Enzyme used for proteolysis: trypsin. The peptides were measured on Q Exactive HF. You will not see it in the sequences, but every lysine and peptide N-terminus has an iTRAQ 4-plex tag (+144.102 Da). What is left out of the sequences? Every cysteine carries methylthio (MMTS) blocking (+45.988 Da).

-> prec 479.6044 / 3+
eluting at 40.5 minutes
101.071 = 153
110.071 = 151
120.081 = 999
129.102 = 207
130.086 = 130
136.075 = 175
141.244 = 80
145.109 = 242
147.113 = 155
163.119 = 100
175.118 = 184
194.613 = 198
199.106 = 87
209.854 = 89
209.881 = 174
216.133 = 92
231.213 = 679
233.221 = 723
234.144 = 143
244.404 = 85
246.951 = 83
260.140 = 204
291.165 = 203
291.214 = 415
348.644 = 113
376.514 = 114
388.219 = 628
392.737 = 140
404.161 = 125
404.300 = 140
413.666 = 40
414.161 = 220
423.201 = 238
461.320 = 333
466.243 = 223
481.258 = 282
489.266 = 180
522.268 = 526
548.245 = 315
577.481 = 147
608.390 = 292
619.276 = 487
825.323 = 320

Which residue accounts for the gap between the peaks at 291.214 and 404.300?
The residue mass of leucine or isoleucine (L/I) is 113.084, which matches the gap of 113.086.

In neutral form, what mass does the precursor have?
Using (m/z − 1.00728) × 3, the mass is 1435.791 Da.

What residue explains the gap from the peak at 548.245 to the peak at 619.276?
The gap amounts to 71.031; the matching residue is alanine (A) at residue mass 71.037.

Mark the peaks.
* 291.214 = y1+
* 404.300 = y2+
* 461.320 = y3+
* 608.390 = y4+
* 260.140 = b1+
* 548.245 = b4+
* 619.276 = b5+
* 120.081 = imm. F
* 145.109 = tag ion

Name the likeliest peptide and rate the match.
DSSNAPLFGLK (99%)

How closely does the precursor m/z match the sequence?
The calculated m/z equals 479.6044; accordingly, the error equals -0.1 ppm.

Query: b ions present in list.
b1, b4 and b5.